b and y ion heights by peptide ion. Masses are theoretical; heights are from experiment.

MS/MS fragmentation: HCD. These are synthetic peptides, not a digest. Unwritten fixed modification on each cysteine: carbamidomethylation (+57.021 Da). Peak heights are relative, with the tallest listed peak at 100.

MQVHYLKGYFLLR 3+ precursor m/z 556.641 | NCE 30
175.12 26 <y1>, 260.11 57 <b2>
288.20 17 <y2>, 359.17 11 <b3>
401.29 24 <y3>, 448.77 20 <y7++>
496.23 18 <b4>, 548.36 48 <y4>
586.84 22 <y9++>, 655.37 66 <y10++>
659.30 20 <b5>, 704.91 77 <y11++>
711.42 16 <y5>, 768.44 100 <y6>
768.94 35 <y12++>, 772.38 19 <b6>
896.54 37 <y7>, 1009.62 30 <y8>
1172.68 24 <y9>, 1309.74 8 <y10>

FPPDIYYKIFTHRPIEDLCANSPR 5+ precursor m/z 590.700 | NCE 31
175.12 21 <y1>, 180.11 1 <y3++>
245.13 41 <b2>, 272.17 24 <y2>
272.65 2 <y5++>, 342.18 4 <b3>
352.66 5 <y6++>, 359.20 37 <y3>
473.25 89 <y4>, 522.26 2 <y13+++>
544.28 100 <y5>, 560.30 3 <b13+++>
569.30 3 <b9++>, 570.29 5 <b5>
673.36 2 <b16+++>, 685.36 6 <y17+++>
704.31 34 <y6>, 711.70 11 <b17+++>
749.39 6 <b18+++>, 761.89 2 <b12++>
782.89 5 <y13++>, 794.07 2 <y19+++>
817.40 2 <y7>, 833.41 3 <y14++>
839.94 4 <b13++>, 888.47 4 <b14++>
906.94 5 <y15++>, 963.49 3 <y16++>
1009.53 2 <b16++>, 1024.51 2 <b8>
1027.53 2 <y17++>, 1067.04 5 <b17++>
1123.59 2 <b18++>

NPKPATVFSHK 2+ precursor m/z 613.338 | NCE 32
147.11 13 <y1>, 212.10 10 <b2>
284.17 7 <y2>, 340.20 9 <b3>
371.20 8 <y3>, 437.25 2 <b4>
443.74 7 <y8++>, 507.79 23 <y9++>
508.29 9 <b5>, 518.27 6 <y4>
540.29 2 <b10++>, 556.32 5 <y10++>
617.34 2 <y5>, 708.40 2 <b7>
718.39 3 <y6>, 789.43 6 <y7>
855.47 2 <b8>, 886.48 100 <y8>
942.50 3 <b9>, 1014.57 5 <y9>

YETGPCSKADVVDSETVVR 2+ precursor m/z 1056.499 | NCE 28
175.12 8 <y1>, 274.19 4 <y2>
293.11 4 <b2>, 373.26 2 <y3>
394.16 1 <b3>, 474.30 8 <y4>
603.35 2 <y5>, 690.38 34 <y6>
708.27 4 <b6>, 795.30 4 <b7>
805.41 13 <y7>, 831.41 25 <y15++>
859.92 38 <y16++>, 904.47 14 <y8>
910.45 100 <y17++>, 923.39 9 <b8>
974.97 7 <y18++>, 994.43 10 <b9>
1003.54 18 <y9>, 1109.46 10 <b10>
1118.57 17 <y10>, 1189.61 31 <y11>
1208.53 8 <b11>, 1307.59 7 <b12>
1317.70 9 <y12>, 1404.73 6 <y13>
1422.62 14 <b13>, 1564.76 1 <y14>

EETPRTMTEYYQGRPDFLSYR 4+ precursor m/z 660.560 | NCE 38
175.12 79 <y1>, 259.09 15 <b2>
338.18 10 <y2>, 425.21 11 <y3>
538.30 8 <y4>, 555.79 50 <y9++>
619.82 59 <y10++>, 685.37 53 <y5>
701.35 100 <y11++>, 760.70 26 <y18+++>
782.88 49 <y12++>, 794.38 18 <y19+++>
837.40 16 <y20+++>, 847.40 23 <y13++>
897.45 32 <y7>, 897.93 12 <y14++>

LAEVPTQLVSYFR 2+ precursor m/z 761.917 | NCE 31
175.12 16 <y1>, 185.13 39 <b2>
314.17 79 <b3>, 322.19 3 <y2>
413.24 10 <b4>, 555.80 22 <y9++>
572.28 12 <y4>, 605.33 6 <y10++>
671.35 8 <y5>, 784.44 10 <y6>
912.49 5 <y7>, 1013.54 5 <y8>
1110.59 100 <y9>, 1209.66 6 <y10>
1338.71 4 <y11>

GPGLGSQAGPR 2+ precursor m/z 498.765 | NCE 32
155.08 50 <b2>, 175.12 47 <y1>
212.10 47 <b3>, 272.17 6 <y2>
325.19 14 <b4>, 329.19 14 <y3>
400.23 8 <y4>, 470.25 34 <y10++>
528.29 8 <y5>, 597.30 8 <b7>
615.32 22 <y6>, 672.34 100 <y7>
785.43 15 <y8>, 842.45 36 <y9>